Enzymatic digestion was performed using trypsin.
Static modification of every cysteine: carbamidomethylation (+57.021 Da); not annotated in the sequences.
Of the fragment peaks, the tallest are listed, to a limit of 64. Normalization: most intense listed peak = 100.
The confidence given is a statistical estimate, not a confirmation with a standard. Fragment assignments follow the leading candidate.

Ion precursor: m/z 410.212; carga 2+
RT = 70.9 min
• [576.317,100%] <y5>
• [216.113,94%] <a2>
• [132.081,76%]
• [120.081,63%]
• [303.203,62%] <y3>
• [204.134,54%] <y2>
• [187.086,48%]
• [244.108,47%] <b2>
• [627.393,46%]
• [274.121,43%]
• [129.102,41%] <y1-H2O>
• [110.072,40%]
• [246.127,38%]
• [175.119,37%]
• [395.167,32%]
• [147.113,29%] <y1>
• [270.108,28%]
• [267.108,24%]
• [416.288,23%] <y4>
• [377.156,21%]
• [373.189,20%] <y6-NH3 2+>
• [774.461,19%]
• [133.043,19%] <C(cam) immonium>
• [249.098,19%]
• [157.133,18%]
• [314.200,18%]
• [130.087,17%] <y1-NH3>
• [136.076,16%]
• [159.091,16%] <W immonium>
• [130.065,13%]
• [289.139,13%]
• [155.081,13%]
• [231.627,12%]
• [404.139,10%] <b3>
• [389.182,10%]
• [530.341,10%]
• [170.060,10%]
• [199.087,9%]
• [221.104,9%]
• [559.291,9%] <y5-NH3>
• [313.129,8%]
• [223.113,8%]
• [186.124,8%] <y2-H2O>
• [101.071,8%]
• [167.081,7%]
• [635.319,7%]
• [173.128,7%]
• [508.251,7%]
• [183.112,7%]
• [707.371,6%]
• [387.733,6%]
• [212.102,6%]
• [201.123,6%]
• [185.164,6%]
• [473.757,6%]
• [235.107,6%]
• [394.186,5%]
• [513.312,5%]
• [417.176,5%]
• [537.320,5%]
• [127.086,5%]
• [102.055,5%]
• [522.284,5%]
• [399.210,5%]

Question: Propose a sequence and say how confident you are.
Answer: GWCIVGK - 0.99

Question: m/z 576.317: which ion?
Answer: The m/z 576.317 peak is y5, meaning the last 5 residues (CIVGK), charge 1+.

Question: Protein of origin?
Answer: E3 ubiquitin ligase Rnf121 (Rnf121, Q8R1Z9), residues 262 to 268.

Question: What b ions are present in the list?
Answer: b2 and b3.

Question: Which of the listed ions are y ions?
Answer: y1, y2, y3, y4 and y5.